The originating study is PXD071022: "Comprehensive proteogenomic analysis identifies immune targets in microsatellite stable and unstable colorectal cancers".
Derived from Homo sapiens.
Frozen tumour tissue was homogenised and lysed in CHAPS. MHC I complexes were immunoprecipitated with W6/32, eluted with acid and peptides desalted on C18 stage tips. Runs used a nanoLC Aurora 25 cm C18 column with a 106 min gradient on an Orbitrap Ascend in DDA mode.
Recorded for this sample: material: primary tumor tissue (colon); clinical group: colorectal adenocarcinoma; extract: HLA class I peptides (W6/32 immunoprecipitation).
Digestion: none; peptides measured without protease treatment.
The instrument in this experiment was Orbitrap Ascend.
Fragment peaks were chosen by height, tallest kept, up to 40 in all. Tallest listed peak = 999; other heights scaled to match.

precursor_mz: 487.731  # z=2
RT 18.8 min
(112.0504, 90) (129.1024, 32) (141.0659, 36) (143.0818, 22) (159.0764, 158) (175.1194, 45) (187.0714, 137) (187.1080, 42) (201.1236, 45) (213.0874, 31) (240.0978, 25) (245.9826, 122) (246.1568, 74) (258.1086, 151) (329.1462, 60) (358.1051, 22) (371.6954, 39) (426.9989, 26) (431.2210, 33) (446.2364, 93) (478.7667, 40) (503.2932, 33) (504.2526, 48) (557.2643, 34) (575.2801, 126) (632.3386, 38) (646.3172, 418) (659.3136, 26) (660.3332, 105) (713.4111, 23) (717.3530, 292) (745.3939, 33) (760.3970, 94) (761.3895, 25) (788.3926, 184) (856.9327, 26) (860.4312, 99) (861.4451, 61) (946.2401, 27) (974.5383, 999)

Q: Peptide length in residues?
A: 10 residues long.

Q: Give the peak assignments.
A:
mz,ion
175.12,y1 +R
246.16,y2 +A
446.24,y4 +AE
575.28,y5 +E
646.32,y6 +A
717.35,y7 +A
788.39,y8 +A
187.07,b2 +DA
258.11,b3 +A
329.15,b4 +A
557.26,y5-H2O
240.10,b3-H2O
159.08,a2
143.08,AA internal

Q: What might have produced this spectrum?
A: DAAAAEAEAR (firm, 99%)